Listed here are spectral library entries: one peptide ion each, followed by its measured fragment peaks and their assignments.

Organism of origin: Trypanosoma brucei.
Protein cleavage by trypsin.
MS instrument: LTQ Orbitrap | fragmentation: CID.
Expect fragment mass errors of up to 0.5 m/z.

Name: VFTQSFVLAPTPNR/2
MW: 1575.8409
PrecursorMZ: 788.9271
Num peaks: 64
386.27 8 y3
529.34 4
566.31 5 y5-18
567.14 4
584.45 100 y5
585.52 26 y5 M+1
626.98 4
640.41 4
655.53 84 y6
656.59 21 y6 M+1
657.48 8
659.39 3
665.96 5
675.29 6
689.85 4
693.51 6 b6-17
698.13 5
701.61 6
710.36 6 b6
721.05 4
729.33 4
741.36 4
743.46 5
745.63 4
746.53 6
752.44 4
757.51 10
758.47 7
759.39 4
764.19 4
765.89 4
766.70 8
768.51 38 y7
769.57 14 y7 M+1
770.50 17
771.38 25
772.55 11
773.67 4
775.26 6
776.31 5
777.40 4
778.69 6
779.54 8
823.58 4
847.60 4
865.53 6
867.67 14 y8
882.79 5
894.43 6
904.03 4
904.64 17 b8-18
905.59 7
922.38 41 b8
923.44 13 b8 M+1
975.66 19 b9-18
976.63 7
993.41 67 b9
994.44 20 b9 M+1
1014.67 5 y9
1030.70 4
1090.53 4
1101.80 4 y10
1191.20 6
1191.99 6
Assignment confidence: confident